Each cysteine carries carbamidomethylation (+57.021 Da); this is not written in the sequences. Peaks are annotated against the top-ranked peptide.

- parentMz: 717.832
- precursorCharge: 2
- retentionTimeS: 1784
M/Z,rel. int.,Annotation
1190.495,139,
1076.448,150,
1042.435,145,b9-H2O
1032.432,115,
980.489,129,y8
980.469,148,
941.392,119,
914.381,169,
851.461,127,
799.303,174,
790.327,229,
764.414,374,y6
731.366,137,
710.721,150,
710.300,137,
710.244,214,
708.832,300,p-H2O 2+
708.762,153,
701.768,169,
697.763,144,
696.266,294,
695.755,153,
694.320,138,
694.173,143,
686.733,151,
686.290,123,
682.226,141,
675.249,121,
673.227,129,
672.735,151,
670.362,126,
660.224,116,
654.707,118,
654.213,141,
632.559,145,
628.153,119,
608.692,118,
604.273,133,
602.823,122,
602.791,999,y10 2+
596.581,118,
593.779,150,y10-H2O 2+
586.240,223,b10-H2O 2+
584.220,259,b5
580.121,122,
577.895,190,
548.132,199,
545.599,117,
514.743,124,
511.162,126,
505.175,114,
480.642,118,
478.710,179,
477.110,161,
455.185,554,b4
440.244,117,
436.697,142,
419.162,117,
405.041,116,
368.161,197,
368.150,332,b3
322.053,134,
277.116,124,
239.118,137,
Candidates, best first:
#1 TEHSESELFEVK | low

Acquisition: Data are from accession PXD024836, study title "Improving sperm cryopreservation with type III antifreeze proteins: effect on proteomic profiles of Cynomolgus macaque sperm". Recorded for this sample: organism: Macaca fascicularis; material: sperm. Protein digestion was performed with trypsin. The peptides were measured on timsTOF Pro.